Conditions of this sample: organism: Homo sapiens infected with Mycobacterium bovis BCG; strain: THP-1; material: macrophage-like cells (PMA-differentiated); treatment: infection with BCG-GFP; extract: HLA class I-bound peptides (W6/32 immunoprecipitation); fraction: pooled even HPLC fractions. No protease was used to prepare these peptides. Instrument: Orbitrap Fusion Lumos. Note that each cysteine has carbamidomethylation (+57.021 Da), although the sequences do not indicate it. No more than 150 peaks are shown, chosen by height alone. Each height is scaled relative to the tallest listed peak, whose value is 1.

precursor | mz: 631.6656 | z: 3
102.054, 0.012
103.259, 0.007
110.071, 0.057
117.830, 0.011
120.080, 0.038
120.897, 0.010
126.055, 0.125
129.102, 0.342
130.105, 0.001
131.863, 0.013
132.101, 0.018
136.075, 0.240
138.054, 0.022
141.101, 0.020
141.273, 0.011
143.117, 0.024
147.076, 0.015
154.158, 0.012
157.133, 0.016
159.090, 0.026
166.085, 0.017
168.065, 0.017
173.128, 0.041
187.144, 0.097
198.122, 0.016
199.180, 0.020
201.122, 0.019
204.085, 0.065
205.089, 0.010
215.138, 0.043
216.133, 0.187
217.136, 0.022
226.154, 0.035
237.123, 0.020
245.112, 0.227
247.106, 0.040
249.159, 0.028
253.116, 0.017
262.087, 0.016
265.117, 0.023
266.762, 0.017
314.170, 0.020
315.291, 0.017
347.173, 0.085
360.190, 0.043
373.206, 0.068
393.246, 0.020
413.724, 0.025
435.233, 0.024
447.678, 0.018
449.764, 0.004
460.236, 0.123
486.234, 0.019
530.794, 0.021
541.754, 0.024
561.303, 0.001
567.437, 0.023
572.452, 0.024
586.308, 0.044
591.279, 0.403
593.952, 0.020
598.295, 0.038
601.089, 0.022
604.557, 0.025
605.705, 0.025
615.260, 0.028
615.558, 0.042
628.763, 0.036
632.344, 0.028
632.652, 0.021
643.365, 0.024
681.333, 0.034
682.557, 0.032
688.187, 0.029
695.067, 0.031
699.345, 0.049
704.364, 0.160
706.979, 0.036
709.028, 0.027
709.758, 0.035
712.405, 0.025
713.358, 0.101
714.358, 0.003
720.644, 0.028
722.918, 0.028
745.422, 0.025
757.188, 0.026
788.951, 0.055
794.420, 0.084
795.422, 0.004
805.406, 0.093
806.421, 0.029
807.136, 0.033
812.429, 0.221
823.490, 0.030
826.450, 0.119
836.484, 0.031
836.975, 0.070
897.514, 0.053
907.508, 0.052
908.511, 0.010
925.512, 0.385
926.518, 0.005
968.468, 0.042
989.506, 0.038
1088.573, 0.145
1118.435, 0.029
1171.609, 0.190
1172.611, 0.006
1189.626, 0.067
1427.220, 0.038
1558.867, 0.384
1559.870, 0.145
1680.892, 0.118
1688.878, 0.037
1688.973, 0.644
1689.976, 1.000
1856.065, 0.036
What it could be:
* VPTHYTLLYTIMSKPE 99%
Mods: none; Elemental formula: C88H137N19O25S; Monoisotopic mass: 1891.9754 Da; Precursor error: -0.2 ppm; Matched intensity: 37%; Protein match: Interferon alpha/beta receptor 2 (IFNAR2, P48551); Residues whose order the peaks leave open: V1-H4, P15-E16
Peak annotations:
ion	m/z
immonium E	102.054
immonium H	110.071
immonium Y	136.075
y2	245.112
internal MSK	347.173
y3	373.206
b4	435.233
y4	460.236
b10-H2O^2	586.308
y5	591.279
b5	598.295
b6-H2O	681.333
b6	699.345
y6	704.364
internal PTHYTL	713.358
internal PTHYTL M+1	714.358
b7-H2O	794.420
b7-H2O M+1	795.422
y7	805.406
b7	812.429
a8	897.514
b8-H2O	907.508
b8-H2O M+1	908.511
b8	925.512
b8 M+1	926.518
y8	968.468
b9	1088.573
b10-H2O	1171.609
b10-H2O M+1	1172.611
b10	1189.626